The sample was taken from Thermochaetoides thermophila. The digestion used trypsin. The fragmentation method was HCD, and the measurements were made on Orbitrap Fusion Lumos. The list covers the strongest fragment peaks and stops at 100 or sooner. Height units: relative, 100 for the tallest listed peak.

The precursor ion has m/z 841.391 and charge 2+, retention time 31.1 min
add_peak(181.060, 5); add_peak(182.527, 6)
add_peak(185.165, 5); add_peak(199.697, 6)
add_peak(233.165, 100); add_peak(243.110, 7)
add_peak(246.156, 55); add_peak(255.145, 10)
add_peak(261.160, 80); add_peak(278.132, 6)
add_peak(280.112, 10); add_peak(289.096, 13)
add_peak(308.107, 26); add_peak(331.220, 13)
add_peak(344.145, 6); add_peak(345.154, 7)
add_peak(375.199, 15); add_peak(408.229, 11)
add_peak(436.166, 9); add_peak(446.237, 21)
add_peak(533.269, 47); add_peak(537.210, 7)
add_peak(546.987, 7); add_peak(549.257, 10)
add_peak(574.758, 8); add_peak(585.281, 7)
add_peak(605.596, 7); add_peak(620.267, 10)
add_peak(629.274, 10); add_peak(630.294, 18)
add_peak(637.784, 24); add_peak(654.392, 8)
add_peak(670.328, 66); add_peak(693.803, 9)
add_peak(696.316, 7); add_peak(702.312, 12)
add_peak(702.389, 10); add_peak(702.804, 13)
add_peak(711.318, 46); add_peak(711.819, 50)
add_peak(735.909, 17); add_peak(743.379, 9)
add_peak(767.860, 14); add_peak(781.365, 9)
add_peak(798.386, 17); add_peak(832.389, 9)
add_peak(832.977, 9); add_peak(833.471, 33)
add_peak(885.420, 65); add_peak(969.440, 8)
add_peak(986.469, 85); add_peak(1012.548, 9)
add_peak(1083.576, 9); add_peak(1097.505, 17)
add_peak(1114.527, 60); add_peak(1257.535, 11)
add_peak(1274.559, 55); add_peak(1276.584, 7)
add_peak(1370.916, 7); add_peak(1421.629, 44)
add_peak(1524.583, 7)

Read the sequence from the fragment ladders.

The neutral mass calculated from the precursor m/z 841.391 and charge 2+ is 1680.767 Da.

The y ions, taken from the C-terminus, build up from water plus a proton (19.018):
y2 246.156: +227.138 = a gap (could be A + R, or L/I + N, or Q + V, in either order)
y3 375.199: +129.043 = E
y4 446.237: +71.038 = A
y5 533.269: +87.032 = S
y6 670.328: +137.059 = H
y7 798.386: +128.058 = Q
y8 885.420: +87.034 = S
y9 986.469: +101.049 = T
y10 1114.527: +128.058 = Q
y11 1274.559: +160.032 = C(+57.02)
y12 1421.629: +147.070 = F
The last y ion falls 260.15 short of MH+, which corresponds to a gap (could be F + L/I, in either order)

b-ion ladder, read starting at the N-terminus, from a single proton (1.007):
b2 261.160: +260.153 = a gap (could be F + L/I, in either order)
b3 408.229: +147.069 = F
b5 696.316: +288.087 = a gap (could be C(+57.02) + Q, in either order)

Combined: [gap 260.153]FC[+57.0215]QTSQHSAE[gap 227.138]. These steps give only the mass of each gap.

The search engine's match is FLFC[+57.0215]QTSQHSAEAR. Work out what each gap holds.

FL weighs 260.152, for the gap of 260.153.
AR weighs 227.138, for the gap of 227.138.
Whole peptide: calculated 1680.768 Da, measured 1680.767.

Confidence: 99%
Peaks accounted for:
m/z 233.165: a_2
m/z 246.156: y_2
m/z 261.160: b_2
m/z 280.112: int. FC[+57.0215]-CO
m/z 289.096: int. C[+57.0215]Q
m/z 308.107: int. FC[+57.0215]
m/z 375.199: y_3
m/z 408.229: b_3
m/z 436.166: int. FC[+57.0215]Q
m/z 446.237: y_4
m/z 533.269: y_5
m/z 537.210: int. FC[+57.0215]QT
m/z 549.257: y_10-NH3 2+
m/z 629.274: y_11-NH3 2+
m/z 637.784: y_11 2+
m/z 670.328: y_6
m/z 696.316: b_5
m/z 702.312: y_12-H2O 2+
m/z 702.804: y_12-NH3 2+
m/z 711.318: y_12 2+
m/z 711.819: y_12 2+ isotope
m/z 767.860: y_13 2+
m/z 781.365: y_7-NH3
m/z 798.386: y_7
m/z 832.389: parent-H2O 2+
m/z 885.420: y_8
m/z 969.440: y_9-NH3
m/z 986.469: y_9
m/z 1097.505: y_10-NH3
m/z 1114.527: y_10
m/z 1257.535: y_11-NH3
m/z 1274.559: y_11
m/z 1421.629: y_12